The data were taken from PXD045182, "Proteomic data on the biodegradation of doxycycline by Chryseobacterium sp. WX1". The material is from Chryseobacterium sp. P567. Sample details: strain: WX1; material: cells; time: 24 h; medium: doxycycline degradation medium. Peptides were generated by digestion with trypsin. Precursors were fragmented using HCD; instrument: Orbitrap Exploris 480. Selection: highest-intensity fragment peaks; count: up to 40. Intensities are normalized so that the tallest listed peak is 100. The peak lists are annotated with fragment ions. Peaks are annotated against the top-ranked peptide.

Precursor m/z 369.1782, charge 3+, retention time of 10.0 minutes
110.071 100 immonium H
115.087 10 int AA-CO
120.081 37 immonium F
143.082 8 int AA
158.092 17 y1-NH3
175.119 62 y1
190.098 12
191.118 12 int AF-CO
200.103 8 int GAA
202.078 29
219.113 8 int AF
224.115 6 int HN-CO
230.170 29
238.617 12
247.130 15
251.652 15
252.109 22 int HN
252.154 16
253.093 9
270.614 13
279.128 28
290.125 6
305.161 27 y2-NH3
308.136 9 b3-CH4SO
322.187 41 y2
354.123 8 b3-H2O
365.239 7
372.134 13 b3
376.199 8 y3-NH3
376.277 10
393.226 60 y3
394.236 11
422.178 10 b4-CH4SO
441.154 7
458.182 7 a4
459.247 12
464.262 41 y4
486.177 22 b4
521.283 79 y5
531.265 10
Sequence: SM[Oxidation]HNVGAAFR, secure
Mods: oxidation on M2; Chemical formula: C46H72N16O14S; Calculated monoisotopic mass: 1104.5135 Da; Bonds covered: 7 of 9; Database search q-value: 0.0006; Measured neutral mass: 1104.513 Da